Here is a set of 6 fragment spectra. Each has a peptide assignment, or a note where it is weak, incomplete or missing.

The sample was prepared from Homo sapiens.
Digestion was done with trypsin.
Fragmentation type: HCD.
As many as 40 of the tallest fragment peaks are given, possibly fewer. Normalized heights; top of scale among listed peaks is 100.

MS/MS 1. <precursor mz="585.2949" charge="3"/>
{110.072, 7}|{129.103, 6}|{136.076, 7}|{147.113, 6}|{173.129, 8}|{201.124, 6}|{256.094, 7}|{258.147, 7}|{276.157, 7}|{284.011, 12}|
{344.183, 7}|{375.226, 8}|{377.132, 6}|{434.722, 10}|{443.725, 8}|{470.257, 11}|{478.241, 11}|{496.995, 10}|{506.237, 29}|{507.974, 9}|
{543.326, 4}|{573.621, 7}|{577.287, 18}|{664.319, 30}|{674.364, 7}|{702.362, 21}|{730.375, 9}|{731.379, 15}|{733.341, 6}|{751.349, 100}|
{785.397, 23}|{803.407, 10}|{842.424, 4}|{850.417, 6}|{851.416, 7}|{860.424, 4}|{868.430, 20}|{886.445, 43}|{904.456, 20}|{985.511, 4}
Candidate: (-17.03)-QGTVHPVTTVSSSDVEK
Probability correct: 99%
Monoisotopic mass: 1752.8530 Da
Matched intensity: 75%
Protein's organism: Homo sapiens
Observed mass: 1752.863 Da
Fragment annotation: 110.072 (imm H), 129.103 (y1-H2O), 147.113 (y1), 173.129 (internal TV-CO), 201.124 (internal TV), 258.147 (y2-H2O), 276.157 (y2), 375.226 (y3), 377.132 (internal SSSD), 443.725 (b9-H2O²⁺), 478.241 (a5), 506.237 (b5), 577.287 (y5), 664.319 (y6), 674.364 (a7), 702.362 (b7), 733.341 (y7-H2O), 751.349 (y7), 785.397 (b8-H2O), 803.407 (b8), 850.417 (y8), 851.416 (y8 isotope), 886.445 (b9-H2O), 904.456 (b9), 985.511 (b10-H2O)

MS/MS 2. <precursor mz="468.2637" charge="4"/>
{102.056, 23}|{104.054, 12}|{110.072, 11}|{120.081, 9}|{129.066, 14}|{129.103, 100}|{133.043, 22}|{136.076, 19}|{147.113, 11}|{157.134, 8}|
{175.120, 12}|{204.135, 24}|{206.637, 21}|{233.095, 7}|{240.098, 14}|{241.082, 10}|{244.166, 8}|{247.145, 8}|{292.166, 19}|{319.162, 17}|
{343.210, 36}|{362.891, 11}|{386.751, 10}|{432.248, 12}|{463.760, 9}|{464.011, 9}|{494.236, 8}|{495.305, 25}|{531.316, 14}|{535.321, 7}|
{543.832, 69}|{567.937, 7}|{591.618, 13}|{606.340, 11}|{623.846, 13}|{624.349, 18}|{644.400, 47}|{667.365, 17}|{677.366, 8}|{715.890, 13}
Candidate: RVSPPSC(+57.02)PPHRLPTLR
Probability correct: 90%
Monoisotopic mass: 1869.0156 Da
Matched intensity: 39%
Protein's organism: Homo sapiens
Observed mass: 1869.026 Da
Fragment annotation: 110.072 (imm H), 133.043 (imm C(cam)), 175.120 (y1), 343.210 (b3), 362.891 (y9³⁺), 463.760 (p-H2O⁴⁺), 464.011 (p-NH3⁴⁺), 495.305 (y8²⁺), 535.321 (y9-NH3²⁺), 543.832 (y9²⁺), 606.340 (b6-H2O), 623.846 (y10²⁺), 624.349 (b6), 667.365 (y11²⁺), 715.890 (y12²⁺)

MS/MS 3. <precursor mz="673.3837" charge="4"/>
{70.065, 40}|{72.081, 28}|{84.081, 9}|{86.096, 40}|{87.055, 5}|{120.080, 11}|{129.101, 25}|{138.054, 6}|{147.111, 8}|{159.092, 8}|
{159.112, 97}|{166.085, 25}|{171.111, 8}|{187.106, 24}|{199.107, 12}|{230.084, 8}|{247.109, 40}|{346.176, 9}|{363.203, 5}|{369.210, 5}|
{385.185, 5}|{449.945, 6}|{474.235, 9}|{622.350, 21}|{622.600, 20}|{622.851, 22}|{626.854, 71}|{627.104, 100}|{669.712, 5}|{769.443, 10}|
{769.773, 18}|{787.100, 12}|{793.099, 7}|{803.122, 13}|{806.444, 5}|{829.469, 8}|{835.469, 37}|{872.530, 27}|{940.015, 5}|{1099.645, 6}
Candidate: SVPTWLKLTSDDVKEQIYKLAKK
Probability correct: 90%
Monoisotopic mass: 2689.5055 Da
Matched intensity: 67%
Protein's organism: Homo sapiens
Observed mass: 2689.506 Da
Fragment annotation: 70.065 (imm P), 72.081 (imm V), 84.081 (imm K-NH3), 86.096 (imm L/I), 129.101 (y1-H2O), 147.111 (y1), 159.092 (imm W), 159.112 (a2), 187.106 (b2), 385.185 (internal PTW), 449.945 (y11³⁺), 626.854 (y21⁴⁺), 627.104 (y21⁴⁺ isotope), 669.712 (y17³⁺), 769.443 (y19³⁺), 769.773 (y19³⁺ isotope), 803.122 (y20³⁺), 835.469 (y21³⁺), 940.015 (y16²⁺)

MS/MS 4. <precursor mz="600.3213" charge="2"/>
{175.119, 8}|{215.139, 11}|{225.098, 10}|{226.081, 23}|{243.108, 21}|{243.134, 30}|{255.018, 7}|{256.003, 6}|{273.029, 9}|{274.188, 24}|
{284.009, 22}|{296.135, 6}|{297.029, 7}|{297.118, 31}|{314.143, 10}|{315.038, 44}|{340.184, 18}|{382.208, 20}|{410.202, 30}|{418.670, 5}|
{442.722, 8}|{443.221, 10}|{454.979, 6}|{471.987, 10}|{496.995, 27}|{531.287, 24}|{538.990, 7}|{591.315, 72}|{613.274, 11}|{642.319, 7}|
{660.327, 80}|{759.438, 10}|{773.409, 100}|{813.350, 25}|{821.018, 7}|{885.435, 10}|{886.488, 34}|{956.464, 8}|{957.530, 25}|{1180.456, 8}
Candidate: QNALLEQQ(+0.98)VR
Probability correct: 60%
Other possibilities: QNALLEQ(+0.98)QVR, 40%
Protein's organism: Homo sapiens
Observed mass: 1198.628 Da
Fragment annotation for the leading candidate: 175.119 (y1), 215.139 (internal LE-CO), 225.098 (b2-H2O), 226.081 (b2-NH3), 243.108 (b2), 243.134 (internal LE), 274.188 (y2), 296.135 (b3-H2O), 297.118 (b3-NH3), 314.143 (b3), 410.202 (b4-NH3), 531.287 (y4), 591.315 (p-H2O²⁺), 642.319 (y5-H2O), 660.327 (y5), 773.409 (y6), 886.488 (y7), 957.530 (y8)

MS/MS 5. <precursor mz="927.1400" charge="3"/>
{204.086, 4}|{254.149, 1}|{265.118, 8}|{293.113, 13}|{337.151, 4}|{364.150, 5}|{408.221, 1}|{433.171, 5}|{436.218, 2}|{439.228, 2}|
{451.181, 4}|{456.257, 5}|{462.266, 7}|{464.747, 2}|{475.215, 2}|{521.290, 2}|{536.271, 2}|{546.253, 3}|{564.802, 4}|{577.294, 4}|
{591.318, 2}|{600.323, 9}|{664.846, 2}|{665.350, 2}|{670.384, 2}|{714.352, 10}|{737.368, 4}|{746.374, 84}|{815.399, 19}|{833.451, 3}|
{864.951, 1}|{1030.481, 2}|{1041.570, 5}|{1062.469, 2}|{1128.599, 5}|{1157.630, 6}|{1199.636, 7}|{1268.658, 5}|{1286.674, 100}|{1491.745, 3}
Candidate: (+42.01)-SRKMLEEIMKYEASILTHDSSIR
Probability correct: 90%
Monoisotopic mass: 2778.4044 Da
Matched intensity: 57%
Protein's organism: Homo sapiens
Observed mass: 2778.398 Da
Fragment annotation: 265.118 (internal YE-CO), 293.113 (internal YE), 364.150 (internal YEA), 451.181 (internal YEAS), 462.266 (y4), 464.747 (y8²⁺), 521.290 (y9²⁺), 564.802 (y10²⁺), 577.294 (y5), 591.318 (y11-H2O²⁺), 600.323 (y11²⁺), 664.846 (y12²⁺), 665.350 (y12²⁺ isotope), 714.352 (y6), 737.368 (y13-H2O²⁺), 746.374 (y13²⁺), 815.399 (y7), 1041.570 (y9), 1128.599 (y10), 1199.636 (y11), 1491.745 (y13)

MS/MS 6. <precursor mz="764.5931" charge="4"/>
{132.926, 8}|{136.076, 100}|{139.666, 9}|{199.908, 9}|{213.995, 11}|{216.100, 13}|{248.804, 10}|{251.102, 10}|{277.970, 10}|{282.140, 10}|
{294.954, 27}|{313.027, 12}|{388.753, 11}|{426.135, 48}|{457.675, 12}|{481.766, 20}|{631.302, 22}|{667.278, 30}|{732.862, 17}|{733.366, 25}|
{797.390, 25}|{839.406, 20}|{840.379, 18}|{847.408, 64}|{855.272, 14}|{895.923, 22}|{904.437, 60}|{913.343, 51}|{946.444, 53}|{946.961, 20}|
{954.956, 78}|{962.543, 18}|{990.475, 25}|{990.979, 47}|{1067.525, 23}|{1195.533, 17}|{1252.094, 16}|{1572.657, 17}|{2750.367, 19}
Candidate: YDM(+15.99)LQMDYATNTQDEEETKKEESLK
Probability correct: 90%
Monoisotopic mass: 3054.3322 Da
Matched intensity: 65%
Protein's organism: Homo sapiens
Observed mass: 3054.343 Da
Fragment annotation: 136.076 (imm Y), 216.100 (internal TN), 251.102 (a2), 426.135 (b3), 667.278 (b5), 732.862 (y12²⁺), 733.366 (y12²⁺ isotope), 847.408 (y14²⁺), 895.923 (y15-NH3²⁺), 904.437 (y15²⁺), 913.343 (b7), 946.444 (y16-NH3²⁺), 954.956 (y16²⁺), 962.543 (y8), 990.475 (y17²⁺), 990.979 (y17²⁺ isotope)